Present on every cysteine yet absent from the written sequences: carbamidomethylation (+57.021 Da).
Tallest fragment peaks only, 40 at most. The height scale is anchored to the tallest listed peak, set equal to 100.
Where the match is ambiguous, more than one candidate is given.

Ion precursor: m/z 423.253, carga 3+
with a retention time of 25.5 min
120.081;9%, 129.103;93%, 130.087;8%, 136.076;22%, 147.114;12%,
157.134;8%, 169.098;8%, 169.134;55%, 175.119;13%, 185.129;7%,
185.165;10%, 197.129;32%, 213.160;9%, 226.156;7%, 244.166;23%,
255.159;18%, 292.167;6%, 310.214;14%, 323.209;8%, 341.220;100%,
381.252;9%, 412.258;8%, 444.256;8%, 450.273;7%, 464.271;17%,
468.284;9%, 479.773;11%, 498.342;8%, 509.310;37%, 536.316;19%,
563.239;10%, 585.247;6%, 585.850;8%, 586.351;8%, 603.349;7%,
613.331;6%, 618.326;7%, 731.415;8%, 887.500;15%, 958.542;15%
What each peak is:
* 147.114 = y1
* 244.166 = y2
* 341.220 = y3
* 412.258 = y4
* 509.310 = y5
* 255.159 = y5++
* 887.500 = y8
* 444.256 = y8++
* 958.542 = y9
* 479.773 = y9++
* 536.316 = y10++
* 585.850 = y11++
* 197.129 = b2
* 310.214 = b3
* 381.252 = b4
* 468.284 = b5
* 464.271 = b9++
* 129.103 = y1-H2O
* 130.087 = y1-NH3
* 226.156 = y2-H2O
* 323.209 = y3-H2O
* 450.273 = b5-H2O
* 613.331 = b6-H2O
* 169.134 = a2
* 157.134 = int(LA-CO)
* 169.098 = int(PA)
* 185.129 = int(LA)
* 185.165 = int(VL-CO)
* 213.160 = int(VL)
* 292.167 = int(YK)
* 136.076 = imm Y
* 586.351 = y11++ M+1
Match: PVLASYKPAPPK
How sure: confident
Modified residues: none
Molecular formula: C61H98N14O15
Calculated monoisotopic mass: 1266.7336 Da
Source protein: Coiled-coil domain-containing protein 92 (CCDC92, Q53HC0)
Location: 184-195
Taxon: Homo sapiens
Stretches of unproven order: Y6-K7

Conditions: Sample origin: Homo sapiens. Fragmentation by HCD.